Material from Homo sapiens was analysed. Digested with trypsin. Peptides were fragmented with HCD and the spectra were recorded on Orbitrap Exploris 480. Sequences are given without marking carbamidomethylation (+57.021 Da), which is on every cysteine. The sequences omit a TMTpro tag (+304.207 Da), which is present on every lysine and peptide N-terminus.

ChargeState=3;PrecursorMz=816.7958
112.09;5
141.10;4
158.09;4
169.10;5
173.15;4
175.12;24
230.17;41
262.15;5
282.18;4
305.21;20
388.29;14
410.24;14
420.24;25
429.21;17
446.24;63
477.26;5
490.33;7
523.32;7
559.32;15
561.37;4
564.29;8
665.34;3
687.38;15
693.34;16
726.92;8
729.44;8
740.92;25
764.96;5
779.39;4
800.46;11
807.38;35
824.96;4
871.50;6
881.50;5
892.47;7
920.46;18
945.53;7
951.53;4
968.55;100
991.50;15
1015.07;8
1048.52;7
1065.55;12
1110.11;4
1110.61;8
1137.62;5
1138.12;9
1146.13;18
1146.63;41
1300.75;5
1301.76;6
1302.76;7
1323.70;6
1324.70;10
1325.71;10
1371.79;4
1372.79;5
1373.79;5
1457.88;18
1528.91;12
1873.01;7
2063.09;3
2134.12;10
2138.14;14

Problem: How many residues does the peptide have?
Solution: A total of 18 residues.

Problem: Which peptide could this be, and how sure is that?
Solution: DGSENLAGKPALQIPSSR [very strong]

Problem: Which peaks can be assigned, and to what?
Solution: immonium R-NH3 (112.09), PA-CO internal (141.10), y1-NH3 (158.09), PA internal (169.10), y1 (175.12), y2 (262.15), PAL internal (282.18), whole tag (305.21), PALQ internal (410.24), b1 (420.24), y4-NH3 (429.21), y4 (446.24), b2 (477.26), GK internal (490.33), PALQI internal (523.32), y5 (559.32), AGK internal (561.37), b3 (564.29), a4 (665.34), y6 (687.38), b4 (693.34), y11 2+ (729.44), b9 2+ (740.92), y12 2+ (764.96), a5 (779.39), y7 (800.46), b5 (807.38), b11 2+ (824.96), y8 (871.50), b12 2+ (881.50), a6 (892.47), b6 (920.46), b13 2+ (945.53), y9-NH3 (951.53), y9 (968.55), b7 (991.50), y17 2+ (1015.07), b8 (1048.52), y11 (1457.88), y12 (1528.91)

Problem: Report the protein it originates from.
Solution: WAS/WASL-interacting protein family member 2 (WIPF2, Q8TF74), residues 102 to 119.

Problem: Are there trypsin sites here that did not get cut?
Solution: Missed sites: 0.